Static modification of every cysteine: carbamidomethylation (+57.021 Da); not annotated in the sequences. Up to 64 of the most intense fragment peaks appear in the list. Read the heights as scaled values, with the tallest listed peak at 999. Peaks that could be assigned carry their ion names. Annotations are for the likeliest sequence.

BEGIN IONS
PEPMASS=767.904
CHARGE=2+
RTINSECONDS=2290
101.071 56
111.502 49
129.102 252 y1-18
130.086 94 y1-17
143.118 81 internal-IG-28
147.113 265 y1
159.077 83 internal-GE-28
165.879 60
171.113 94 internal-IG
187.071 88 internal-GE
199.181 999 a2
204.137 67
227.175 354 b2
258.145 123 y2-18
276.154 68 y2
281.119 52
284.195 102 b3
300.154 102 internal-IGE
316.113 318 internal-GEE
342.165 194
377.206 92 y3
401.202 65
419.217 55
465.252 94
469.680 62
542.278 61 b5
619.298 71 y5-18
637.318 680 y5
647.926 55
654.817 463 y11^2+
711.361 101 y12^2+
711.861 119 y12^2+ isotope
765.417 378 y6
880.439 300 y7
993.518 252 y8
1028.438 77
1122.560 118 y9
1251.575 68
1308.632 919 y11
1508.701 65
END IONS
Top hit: IIGEEIDKPYTEK
Estimated probability: 99%
Next best: -
Backbone bonds with an ion: 11 of 12; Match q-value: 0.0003; Species: Bacillus amyloliquefaciens; Residues the ladder does not order: P9-Y10

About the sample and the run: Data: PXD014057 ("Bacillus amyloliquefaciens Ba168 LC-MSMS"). Organism: Bacillus amyloliquefaciens. Shotgun proteomic profiling of the secreted proteins of the biocontrol strain Bacillus amyloliquefaciens Ba168 to identify antimicrobial proteins active against apple blue mold (Penicillium expansum). A single culture supernatant protein sample was analysed; no comparative groups. Cleavage enzyme: trypsin. Run on Q Exactive.